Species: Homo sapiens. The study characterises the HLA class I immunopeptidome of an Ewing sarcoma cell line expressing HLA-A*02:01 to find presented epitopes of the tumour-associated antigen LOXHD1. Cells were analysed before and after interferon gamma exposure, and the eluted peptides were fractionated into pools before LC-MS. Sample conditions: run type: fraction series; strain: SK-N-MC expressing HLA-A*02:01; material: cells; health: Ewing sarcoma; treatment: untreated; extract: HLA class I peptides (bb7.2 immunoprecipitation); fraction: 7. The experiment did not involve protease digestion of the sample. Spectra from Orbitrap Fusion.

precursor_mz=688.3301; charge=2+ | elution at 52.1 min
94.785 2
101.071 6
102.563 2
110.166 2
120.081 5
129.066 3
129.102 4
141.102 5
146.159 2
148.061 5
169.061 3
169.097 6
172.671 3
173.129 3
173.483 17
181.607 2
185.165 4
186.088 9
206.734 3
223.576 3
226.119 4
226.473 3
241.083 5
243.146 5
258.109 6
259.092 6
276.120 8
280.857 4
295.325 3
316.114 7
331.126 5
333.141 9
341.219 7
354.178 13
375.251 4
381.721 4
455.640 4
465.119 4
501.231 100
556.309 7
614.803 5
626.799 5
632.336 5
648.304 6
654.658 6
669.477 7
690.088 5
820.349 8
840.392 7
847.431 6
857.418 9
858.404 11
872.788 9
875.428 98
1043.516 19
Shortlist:
#1 VIQSQDGFPAGQE (near certain, 99%)
PTMs: none; Matched intensity: 74%; Taxon: Homo sapiens
Fragment annotation: imm(Q) at 101.071 | imm(F) at 120.081 | internal AG at 129.066 | internal PA-CO at 141.102 | y1 at 148.061 | internal PA at 169.097 | a2 at 185.165 | internal GQ at 186.088 | internal PAG at 226.119 | y2-H2O at 258.109 | y2-NH3 at 259.092 | y2 at 276.120 | y3-NH3 at 316.114 | internal SQD at 331.126 | y3 at 333.141 | b3 at 341.219 | internal PAGQ at 354.178 | y5 at 501.231 | b5 at 556.309 | y6 at 648.304 | y8 at 820.349 | a8 at 847.431 | b8-H2O at 857.418 | b8-NH3 at 858.404 | b8 at 875.428 | b10 at 1043.516